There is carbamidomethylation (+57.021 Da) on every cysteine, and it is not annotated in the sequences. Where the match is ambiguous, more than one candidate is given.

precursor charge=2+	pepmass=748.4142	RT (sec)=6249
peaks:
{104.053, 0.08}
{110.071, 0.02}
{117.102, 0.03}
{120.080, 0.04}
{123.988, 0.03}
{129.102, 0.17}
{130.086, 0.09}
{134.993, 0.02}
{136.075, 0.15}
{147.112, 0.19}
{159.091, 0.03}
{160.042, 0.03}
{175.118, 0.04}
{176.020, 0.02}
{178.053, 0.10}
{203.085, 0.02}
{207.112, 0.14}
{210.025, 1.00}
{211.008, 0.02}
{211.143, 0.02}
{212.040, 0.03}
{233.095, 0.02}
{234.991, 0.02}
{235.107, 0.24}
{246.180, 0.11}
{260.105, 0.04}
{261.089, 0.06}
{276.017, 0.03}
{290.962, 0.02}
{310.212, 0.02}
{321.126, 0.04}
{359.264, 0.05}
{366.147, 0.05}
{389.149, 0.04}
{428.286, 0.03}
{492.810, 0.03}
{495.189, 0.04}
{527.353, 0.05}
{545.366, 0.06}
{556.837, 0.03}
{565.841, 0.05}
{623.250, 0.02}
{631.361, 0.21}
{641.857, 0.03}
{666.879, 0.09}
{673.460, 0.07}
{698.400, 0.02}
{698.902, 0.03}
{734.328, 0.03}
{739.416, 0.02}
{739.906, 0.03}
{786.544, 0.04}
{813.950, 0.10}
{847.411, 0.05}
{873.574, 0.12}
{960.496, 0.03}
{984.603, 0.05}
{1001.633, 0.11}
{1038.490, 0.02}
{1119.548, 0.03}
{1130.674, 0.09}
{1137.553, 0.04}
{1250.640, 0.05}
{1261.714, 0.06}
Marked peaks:
y1 +K: 147.112
y2 +V: 246.180
y3 +L: 359.264
y5 +SV: 545.366
y6 +K: 673.460
y7 +I: 786.544
y8 +S: 873.574
y9 +Q: 1001.633
y10 +E: 1130.674
y10++: 565.841
y11 +M: 1261.714
y11++: 631.361
y12++ +A: 666.879
b2 +YA: 235.107
b3 +M: 366.147
b4 +E: 495.189
b5 +Q: 623.250
b9: 1038.490
b10 +V: 1137.553
b11 +L: 1250.640
y1-H2O: 129.102
y1-NH3: 130.086
y5-H2O: 527.353
y8-H2O++: 428.286
y9-NH3: 984.603
y9-NH3++: 492.810
y10-H2O++: 556.837
b10-H2O: 1119.548
a2: 207.112
internal AM: 203.085
internal ME-CO: 233.095
internal ME: 261.089
internal MEQ: 389.149
imm(M): 104.053
imm(Y): 136.075
Suggested sequence: YAMEQSIKSVLVK
Confidence: 99%
PTMs: none
Chemical formula: C67H114N16O20S
Calculated mass: 1494.8116 Da
Bond coverage: 12 of 12
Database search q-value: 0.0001
Residues whose order the peaks leave open: none

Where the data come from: Organisms in this study: Homo sapiens and Mus musculus. Cleaved with trypsin. Run on Q Exactive.